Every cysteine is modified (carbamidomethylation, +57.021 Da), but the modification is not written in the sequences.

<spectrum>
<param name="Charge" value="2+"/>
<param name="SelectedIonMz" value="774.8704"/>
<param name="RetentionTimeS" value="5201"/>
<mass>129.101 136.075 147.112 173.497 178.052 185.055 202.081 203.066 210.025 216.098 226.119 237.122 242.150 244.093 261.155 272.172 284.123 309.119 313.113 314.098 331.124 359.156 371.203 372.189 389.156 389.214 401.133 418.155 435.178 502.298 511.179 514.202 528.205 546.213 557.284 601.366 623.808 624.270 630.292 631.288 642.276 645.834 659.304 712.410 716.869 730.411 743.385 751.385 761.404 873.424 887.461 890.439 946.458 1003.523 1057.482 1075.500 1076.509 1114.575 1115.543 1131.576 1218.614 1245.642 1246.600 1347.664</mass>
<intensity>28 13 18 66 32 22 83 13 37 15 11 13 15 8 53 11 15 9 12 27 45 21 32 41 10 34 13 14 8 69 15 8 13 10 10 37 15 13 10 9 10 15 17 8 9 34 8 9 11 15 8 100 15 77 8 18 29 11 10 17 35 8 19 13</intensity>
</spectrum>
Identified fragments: 147.112 is y1 +K | 261.155 is y2 +N | 389.214 is y3 +Q | 502.298 is y4 +L | 601.366 is y5 +V | 730.411 is y6 +E | 890.439 is y7 +C | 1003.523 is y8 +L | 1131.576 is y9 +Q | 1218.614 is y10 +S | 1347.664 is y11 +E | 202.081 is b2 +SN | 331.124 is b3 +E | 418.155 is b4 +S | 546.213 is b5 +Q | 659.304 is b6 +L | 129.101 is y1-H2O | 371.203 is y3-H2O | 372.189 is y3-NH3 | 873.424 is y7-NH3 | 557.284 is y9-H2O^2 | 185.055 is b2-NH3 | 313.113 is b3-H2O | 314.098 is b3-NH3 | 401.133 is b4-NH3 | 528.205 is b5-H2O | 642.276 is b6-NH3 | 216.098 is int SQ | 242.150 is int QL | 244.093 is int NE
Shortlist:
1. SNESQLCEVLQNK (99%)
Modified residues: only the fixed ones
Molecular formula: C62H105N19O25S
Monoisotopic mass: 1547.7250 Da
Bonds covered: 11 of 12
Protein match: Protein mono-ADP-ribosyltransferase PARP9 (Parp9, Q8CAS9)
Protein positions: 77-89
Taxon: Mus musculus
Observed mass: 1547.726 Da
Residues the ladder does not order: S1-N2

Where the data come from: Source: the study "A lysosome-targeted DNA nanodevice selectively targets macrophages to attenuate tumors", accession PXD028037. Species sampled: Mus musculus. Protein digestion was performed with trypsin. Instrument: Orbitrap Fusion Lumos, HCD.